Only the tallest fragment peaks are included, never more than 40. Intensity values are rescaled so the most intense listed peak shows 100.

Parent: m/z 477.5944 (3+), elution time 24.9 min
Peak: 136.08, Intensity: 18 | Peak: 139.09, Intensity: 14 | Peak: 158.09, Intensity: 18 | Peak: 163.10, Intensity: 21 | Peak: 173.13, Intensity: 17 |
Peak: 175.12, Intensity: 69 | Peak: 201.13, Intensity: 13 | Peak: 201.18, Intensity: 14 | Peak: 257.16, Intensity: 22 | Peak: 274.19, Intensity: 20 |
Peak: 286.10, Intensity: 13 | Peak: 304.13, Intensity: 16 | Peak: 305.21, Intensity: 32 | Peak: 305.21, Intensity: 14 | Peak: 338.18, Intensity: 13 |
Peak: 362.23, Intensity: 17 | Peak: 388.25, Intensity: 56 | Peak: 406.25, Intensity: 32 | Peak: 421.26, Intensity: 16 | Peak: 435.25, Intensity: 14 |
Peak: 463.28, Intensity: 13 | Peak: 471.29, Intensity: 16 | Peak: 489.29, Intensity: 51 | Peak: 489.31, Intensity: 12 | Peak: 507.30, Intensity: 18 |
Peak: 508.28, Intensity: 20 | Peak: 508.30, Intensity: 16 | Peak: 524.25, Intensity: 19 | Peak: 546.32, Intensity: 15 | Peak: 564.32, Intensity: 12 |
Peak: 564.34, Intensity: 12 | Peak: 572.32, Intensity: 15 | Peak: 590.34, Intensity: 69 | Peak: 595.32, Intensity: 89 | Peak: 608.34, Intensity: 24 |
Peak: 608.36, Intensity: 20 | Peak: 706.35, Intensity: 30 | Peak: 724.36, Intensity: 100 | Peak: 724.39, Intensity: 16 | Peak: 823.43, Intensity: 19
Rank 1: (+304.21)-TTTVESSFVR (0.99)
Formula: C55[13C]7H103N16[15N]O21; Mass error: -7.4 ppm; Share of listed intensity explained: 54%; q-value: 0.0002; Protein: Calponin-homology (CH) domain-containing protein (SMTN, A0ABI7ZSC8); Position in protein: 684-693; Protein's organism: Felis catus; Observed mass: 1429.761 Da; Residues the ladder does not order: none
Assignments: y(1)-NH3 at 158.09 | y(1) at 175.12 | y(2)-NH3 at 257.16 | y(2) at 274.19 | intact tag at 305.21 | b(1) at 406.25 | y(3) at 421.26 | b(2) at 507.30 | y(4) at 508.28 | b(3)-H2O at 590.34 | y(5) at 595.32 | b(3) at 608.36 | y(6)-H2O at 706.35 | y(6) at 724.36 | y(7) at 823.43

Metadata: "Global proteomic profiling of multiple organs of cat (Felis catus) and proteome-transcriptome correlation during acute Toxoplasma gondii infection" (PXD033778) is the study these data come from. The specimen is from Felis catus. Experimental condition: time: 7 days post-infection. Digestion: trypsin. The instrument was TripleTOF 5600.